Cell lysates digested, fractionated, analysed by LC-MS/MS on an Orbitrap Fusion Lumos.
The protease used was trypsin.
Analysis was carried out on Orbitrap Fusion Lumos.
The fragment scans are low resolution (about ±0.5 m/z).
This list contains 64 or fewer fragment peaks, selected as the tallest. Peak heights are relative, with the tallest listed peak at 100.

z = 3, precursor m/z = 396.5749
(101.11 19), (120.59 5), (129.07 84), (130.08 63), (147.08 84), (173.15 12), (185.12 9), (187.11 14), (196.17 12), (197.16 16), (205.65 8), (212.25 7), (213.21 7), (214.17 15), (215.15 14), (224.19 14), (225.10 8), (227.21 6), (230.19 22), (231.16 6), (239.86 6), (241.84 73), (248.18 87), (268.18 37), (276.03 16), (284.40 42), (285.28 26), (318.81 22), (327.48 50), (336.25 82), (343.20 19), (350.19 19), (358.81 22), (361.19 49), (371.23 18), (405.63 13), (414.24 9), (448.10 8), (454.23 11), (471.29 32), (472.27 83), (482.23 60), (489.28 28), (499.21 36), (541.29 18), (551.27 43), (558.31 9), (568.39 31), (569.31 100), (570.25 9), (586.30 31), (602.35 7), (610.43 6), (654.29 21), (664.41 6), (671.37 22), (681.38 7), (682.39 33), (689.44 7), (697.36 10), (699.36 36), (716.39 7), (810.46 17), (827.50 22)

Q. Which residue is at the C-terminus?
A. Lysine (K).

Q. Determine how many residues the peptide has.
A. Length: 10 residues.

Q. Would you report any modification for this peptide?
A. No.

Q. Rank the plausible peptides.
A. {"KTLRLSQDVK": "99%"}

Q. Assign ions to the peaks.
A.
* 147.08 = y1
* 361.19 = y3
* 489.28 = y4
* 689.44 = y6
* 230.19 = b2
* 343.20 = b3
* 499.21 = b4
* 699.36 = b6
* 350.19 = b6²⁺
* 827.50 = b7
* 129.07 = y1-H2O
* 212.25 = b2-H2O
* 213.21 = b2-NH3
* 681.38 = b6-H2O
* 101.11 = a1
* 414.24 = b7²⁺ or y7-H2O²⁺

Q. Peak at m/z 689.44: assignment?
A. mz=689.44; ion=y6; description=the last 6 residues (LSQDVK), charge 1+

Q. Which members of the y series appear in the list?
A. y1, y3, y4 and y6.

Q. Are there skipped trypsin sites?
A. 2; cleavage was missed after K1 and R4.

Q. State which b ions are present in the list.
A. b2, b3, b4, b6 and b7.